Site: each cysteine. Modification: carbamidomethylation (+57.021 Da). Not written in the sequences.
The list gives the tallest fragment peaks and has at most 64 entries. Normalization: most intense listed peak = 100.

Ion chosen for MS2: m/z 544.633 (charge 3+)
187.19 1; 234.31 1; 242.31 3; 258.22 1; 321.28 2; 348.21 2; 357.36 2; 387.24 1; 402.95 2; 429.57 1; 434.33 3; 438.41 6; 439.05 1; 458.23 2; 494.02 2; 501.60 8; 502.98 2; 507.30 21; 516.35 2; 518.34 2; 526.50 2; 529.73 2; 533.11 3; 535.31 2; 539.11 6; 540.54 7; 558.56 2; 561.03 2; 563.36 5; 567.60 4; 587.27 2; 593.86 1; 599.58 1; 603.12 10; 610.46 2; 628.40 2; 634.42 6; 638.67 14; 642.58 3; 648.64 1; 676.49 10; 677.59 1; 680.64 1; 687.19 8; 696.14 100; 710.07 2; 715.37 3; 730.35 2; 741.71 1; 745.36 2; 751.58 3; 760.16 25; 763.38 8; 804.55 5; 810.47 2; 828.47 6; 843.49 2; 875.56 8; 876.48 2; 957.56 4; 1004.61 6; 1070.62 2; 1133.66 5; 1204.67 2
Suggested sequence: LKDAAEEAKIELSSK
Chance of being right: 99%
Could also be: none
Mods: none
Intensity explained: 70%
Backbone bonds with an ion: 12 of 14
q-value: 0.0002
Order taken from the database: S13-K15
Assigned peaks: 242.31 = b2 | 321.28 = y3 | 434.33 = y4 | 438.41 = y8++ | 494.02 = y9-H2O++ | 502.98 = y9++ | 507.30 = y14+++ | 535.31 = b10++ | 563.36 = y5 | 567.60 = y10++ | 603.12 = y11++ | 628.40 = b6 | 638.67 = y12++ | 676.49 = y6 | 677.59 = y6 M+1 | 696.14 = y13++ | 760.16 = y14++ | 804.55 = y7 | 828.47 = b8 | 875.56 = y8 | 876.48 = y8 M+1 | 1004.61 = y9 | 1133.66 = y10 | 1204.67 = y11

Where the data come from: Sample details: run type: fraction series; organism: Candidatus Nanohaloarchaeum antarcticus with Halorubrum lacusprofundi (enrichment co-culture); material: cells (whole cell protein extract); extract: SDS-PAGE gel slice, in-gel trypsin digest; fraction: gel slice 95-175 kDa. Proteins were proteolysed with trypsin. Which instrument? Orbitrap Fusion Lumos. Low-resolution MS/MS; allow 0.5 m/z on fragment masses.